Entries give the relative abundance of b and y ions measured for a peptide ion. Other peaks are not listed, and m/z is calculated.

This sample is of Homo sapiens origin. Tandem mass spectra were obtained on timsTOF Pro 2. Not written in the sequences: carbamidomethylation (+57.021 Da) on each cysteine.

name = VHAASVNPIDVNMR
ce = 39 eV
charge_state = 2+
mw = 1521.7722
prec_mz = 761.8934
(237.135,100) b2+;
(466.241,69) b5+;
(565.309,62) b6+;
(1057.546,51) y9+;
(420.202,46) y3+;
(1215.615,45) y11+;
(308.172,44) b3+;
(958.477,43) y8+;
(634.298,34) y5+;
(1217.627,33) b12+;
(679.352,31) b7+;
(1286.652,31) y12+;
(844.435,30) y7+;
(519.271,29) y4+;
(1103.584,27) b11+;
(1144.578,20) y10+;
(889.489,19) b9+

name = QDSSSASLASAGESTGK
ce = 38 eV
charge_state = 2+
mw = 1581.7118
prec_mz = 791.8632
(1078.537,100) y12+;
(649.315,96) y7+;
(1007.500,81) y11+;
(305.182,79) y3+;
(920.468,73) y10+;
(578.278,72) y6+;
(576.226,67) b6+;
(392.214,65) y4+;
(663.258,65) b7+;
(1191.512,65) b13+;
(505.189,63) b5+;
(736.347,54) y8+;
(1454.661,52) y16+;
(807.384,51) y9+;
(934.411,41) b10+;
(1165.570,40) y13+;
(1252.602,22) y14+

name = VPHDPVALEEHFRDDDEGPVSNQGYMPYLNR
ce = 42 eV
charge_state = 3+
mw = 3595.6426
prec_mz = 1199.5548
(829.457,100) b8+;
(449.214,94) b4+;
(662.362,82) y5+;
(546.267,79) b5+;
(1224.601,76) b11+;
(1574.725,68) y27++